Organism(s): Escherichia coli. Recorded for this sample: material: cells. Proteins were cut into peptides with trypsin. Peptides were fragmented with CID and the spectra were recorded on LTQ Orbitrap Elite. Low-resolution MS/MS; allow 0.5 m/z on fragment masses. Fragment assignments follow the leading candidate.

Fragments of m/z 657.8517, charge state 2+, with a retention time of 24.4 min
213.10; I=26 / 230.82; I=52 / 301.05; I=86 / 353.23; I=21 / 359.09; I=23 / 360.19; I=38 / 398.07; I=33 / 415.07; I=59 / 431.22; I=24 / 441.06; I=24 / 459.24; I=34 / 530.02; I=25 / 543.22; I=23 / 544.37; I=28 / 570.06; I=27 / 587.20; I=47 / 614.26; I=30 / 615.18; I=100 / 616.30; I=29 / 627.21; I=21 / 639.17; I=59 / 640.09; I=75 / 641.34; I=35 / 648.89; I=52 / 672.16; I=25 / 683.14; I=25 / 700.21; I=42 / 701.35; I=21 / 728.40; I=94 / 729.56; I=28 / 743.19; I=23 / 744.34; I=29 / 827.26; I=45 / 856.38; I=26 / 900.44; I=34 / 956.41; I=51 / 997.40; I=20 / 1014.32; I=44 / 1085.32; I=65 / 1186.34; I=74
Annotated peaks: 301.05 is y3 +PGK, 415.07 is y4 +N, 544.37 is y5 +E, 615.18 is y6 +A, 728.40 is y7 +I, 827.26 is y8 +V, 956.41 is y9 +E, 1085.32 is y10 +E, 543.22 is y10 2+, 1186.34 is y11 +T, 359.09 is b3 +KTE, 587.20 is b5 +EV, 700.21 is b6 +I, 900.44 is b8 +AE, 1014.32 is b9 +N, 213.10 is b2-NH3, 570.06 is b5-NH3, 683.14 is b6-NH3, 997.40 is b9-NH3, 648.89 is p-H2O 2+, 616.30 is y6 13C, 701.35 is b6 13C, 729.56 is y7 13C
Call: KTEEVIAENPGK - secure
PTMs: none
Error: +4.7 ppm
Share of listed intensity explained: 65%
Observed mass: 1313.689 Da